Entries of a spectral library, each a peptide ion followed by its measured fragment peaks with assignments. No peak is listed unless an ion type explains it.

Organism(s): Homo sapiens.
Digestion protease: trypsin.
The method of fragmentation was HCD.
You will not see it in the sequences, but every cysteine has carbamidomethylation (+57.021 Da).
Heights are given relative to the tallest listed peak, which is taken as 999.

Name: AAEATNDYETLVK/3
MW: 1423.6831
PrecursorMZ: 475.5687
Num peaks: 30
115.087 288 a2+
129.102 193 y1-H2O+
130.086 175 y1-NH3+
136.076 999 immonium Y
143.082 366 b2+
147.113 327 y1+
155.082 60 AT-H2O internal
173.092 132 AT internal
187.145 71 TL-CO internal
201.087 167 AE internal
215.139 155 TL internal
230.078 66 ND internal
246.181 328 y2+
272.124 300 b3+
293.113 60 YE internal
326.171 140 ETL-H2O internal
331.125 79 TND internal
343.161 141 b4+
344.182 114 ETL internal
359.265 144 y3+
402.162 102 ATND internal
426.198 87 b5-H2O+
444.205 59 b5+
460.313 476 y4+
571.345 240 y5-H2O+
589.356 759 y5+
655.267 64 b7-H2O+
673.280 141 b7+
752.419 283 y6+
867.448 134 y7+
Confidence: 0.99